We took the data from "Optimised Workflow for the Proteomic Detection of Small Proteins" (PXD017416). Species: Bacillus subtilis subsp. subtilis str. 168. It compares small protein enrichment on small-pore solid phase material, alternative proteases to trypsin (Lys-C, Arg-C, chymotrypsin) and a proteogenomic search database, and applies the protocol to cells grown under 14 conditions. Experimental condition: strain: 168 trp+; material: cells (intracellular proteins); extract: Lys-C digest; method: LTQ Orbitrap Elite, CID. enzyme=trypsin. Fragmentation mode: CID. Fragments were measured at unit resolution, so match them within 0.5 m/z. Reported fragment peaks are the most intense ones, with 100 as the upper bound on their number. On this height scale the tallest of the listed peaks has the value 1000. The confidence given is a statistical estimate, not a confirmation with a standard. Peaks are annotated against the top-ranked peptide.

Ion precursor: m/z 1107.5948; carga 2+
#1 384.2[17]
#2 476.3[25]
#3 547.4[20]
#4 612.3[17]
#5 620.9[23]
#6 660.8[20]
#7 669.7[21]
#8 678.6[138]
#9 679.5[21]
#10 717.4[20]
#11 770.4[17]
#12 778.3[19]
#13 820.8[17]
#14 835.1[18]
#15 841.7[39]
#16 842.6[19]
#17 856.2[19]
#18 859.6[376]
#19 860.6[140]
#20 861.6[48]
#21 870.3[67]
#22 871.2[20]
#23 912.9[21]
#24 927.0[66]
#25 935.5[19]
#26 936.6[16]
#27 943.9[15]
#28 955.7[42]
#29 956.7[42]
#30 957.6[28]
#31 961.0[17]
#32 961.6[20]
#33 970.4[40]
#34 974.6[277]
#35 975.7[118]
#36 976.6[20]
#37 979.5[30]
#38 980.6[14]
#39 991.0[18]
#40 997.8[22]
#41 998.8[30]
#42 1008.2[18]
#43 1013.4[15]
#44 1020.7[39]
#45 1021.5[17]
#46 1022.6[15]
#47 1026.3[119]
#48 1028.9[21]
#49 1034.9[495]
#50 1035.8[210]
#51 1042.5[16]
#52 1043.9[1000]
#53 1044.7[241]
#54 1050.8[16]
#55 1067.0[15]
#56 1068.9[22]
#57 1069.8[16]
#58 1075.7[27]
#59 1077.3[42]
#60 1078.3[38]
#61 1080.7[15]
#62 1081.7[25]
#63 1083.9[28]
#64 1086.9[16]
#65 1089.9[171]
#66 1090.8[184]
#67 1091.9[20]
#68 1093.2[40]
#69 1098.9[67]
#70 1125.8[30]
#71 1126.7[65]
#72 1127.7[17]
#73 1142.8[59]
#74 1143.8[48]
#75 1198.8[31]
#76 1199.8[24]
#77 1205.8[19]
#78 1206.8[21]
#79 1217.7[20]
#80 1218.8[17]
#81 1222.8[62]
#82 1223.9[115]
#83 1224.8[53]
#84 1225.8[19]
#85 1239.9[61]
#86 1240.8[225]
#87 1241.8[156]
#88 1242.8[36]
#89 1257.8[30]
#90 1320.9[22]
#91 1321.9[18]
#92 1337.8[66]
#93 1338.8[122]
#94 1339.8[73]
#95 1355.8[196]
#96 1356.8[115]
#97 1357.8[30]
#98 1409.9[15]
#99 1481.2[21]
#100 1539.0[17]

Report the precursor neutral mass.
Evaluating 2 × (m/z − 1.00728) gives 2213.175 Da.

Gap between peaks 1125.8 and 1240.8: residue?
The interval measures 115.0 and matches aspartate (D), residue mass 115.0.

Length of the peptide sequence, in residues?
It has 22 residues.

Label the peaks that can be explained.
476.3 -> y4 | 547.4 -> y5 +A | 717.4 -> y7 +GL | 859.6 -> y9 +AA | 974.6 -> y10 +D | 1217.7 -> y13 +AGD | 841.7 -> b8 | 997.8 -> b9 +R | 1125.8 -> b11 +AG | 1240.8 -> b12 +D | 1355.8 -> b13 +D | 1034.9 -> b21++ | 1222.8 -> b12-H2O | 1223.9 -> b12-NH3 | 1337.8 -> b13-H2O | 1338.8 -> b13-NH3 | 678.6 -> b13++ or y14-H2O++ | 860.6 -> y9 13C | 975.7 -> y10 13C | 1218.8 -> y13 13C | 1224.8 -> b12-NH3 13C | 1241.8 -> b12 13C | 1339.8 -> b13-NH3 13C

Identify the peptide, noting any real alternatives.
LSSGLRINRAGDDAAGLAISEK
Match confidence: very strong
Not ruled out: nothing close

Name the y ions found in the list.
y4, y5, y7, y9, y10 and y13.

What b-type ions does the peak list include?
b8, b9, b11, b12, b13 and b21.